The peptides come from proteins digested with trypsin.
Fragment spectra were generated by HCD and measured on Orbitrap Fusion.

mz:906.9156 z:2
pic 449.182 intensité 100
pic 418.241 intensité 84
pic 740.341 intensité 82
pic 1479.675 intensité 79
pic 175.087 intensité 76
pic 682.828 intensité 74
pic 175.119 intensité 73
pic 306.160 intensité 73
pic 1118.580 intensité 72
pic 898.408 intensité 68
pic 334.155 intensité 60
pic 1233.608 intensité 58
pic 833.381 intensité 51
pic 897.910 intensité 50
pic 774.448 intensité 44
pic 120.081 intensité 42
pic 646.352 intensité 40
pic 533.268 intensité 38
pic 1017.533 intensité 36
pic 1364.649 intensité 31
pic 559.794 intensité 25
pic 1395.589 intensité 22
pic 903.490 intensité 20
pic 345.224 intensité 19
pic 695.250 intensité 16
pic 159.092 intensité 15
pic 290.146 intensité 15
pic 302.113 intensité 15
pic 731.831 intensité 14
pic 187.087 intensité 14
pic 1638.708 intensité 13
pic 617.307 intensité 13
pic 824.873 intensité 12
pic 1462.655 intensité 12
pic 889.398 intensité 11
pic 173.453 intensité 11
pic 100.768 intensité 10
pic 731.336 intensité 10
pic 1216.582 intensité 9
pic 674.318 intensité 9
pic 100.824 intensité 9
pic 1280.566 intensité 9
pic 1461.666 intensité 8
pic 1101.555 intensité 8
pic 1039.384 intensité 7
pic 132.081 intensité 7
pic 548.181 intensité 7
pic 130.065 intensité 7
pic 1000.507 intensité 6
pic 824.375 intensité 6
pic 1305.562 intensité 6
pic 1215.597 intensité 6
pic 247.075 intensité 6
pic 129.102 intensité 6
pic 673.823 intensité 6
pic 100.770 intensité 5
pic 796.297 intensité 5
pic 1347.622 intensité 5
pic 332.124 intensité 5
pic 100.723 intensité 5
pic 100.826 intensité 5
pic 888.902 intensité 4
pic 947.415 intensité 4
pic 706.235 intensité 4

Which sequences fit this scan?
FWDMDTNEKLDKDR - near certain

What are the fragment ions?
175.12 y1 +R | 290.15 y2 +D | 418.24 y3 +K | 533.27 y4 +D | 646.35 y5 +L | 774.45 y6 +K | 903.49 y7 +E | 1017.53 y8 +N | 1118.58 y9 +T | 559.79 y9^2 | 1233.61 y10 +D | 617.31 y10^2 | 1364.65 y11 +M | 682.83 y11^2 | 1479.68 y12 +D | 740.34 y12^2 | 833.38 y13^2 +W | 334.16 b2 +FW | 449.18 b3 +D | 695.25 b5 +MD | 796.30 b6 +T | 1039.38 b8 +NE | 1280.57 b10 +KL | 1395.59 b11 +D | 1638.71 b13 +KD | 1000.51 y8-NH3 | 1101.56 y9-NH3 | 1215.60 y10-H2O | 1216.58 y10-NH3 | 1347.62 y11-NH3 | 673.82 y11-H2O^2 | 674.32 y11-NH3^2 | 1461.67 y12-H2O | 1462.66 y12-NH3 | 731.34 y12-H2O^2 | 731.83 y12-NH3^2 | 824.38 y13-H2O^2 | 824.87 y13-NH3^2 | 306.16 a2 | 897.91 precursor-H2O^2 | 898.41 precursor-NH3^2 | 247.08 DM internal | 302.11 WD internal | 548.18 WDMD internal | 120.08 imm. F | 159.09 imm. W

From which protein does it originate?
Phosphoribosylaminoimidazole-succinocarboxamide synthase (purC, A0A2D3WJ16, Sulfurospirillum cavolei), residues 202 to 215; the same sequence is also encoded elsewhere (other genes: 1).

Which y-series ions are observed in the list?
y1, y2, y3, y4, y5, y6, y7, y8, y9, y10, y11, y12 and y13.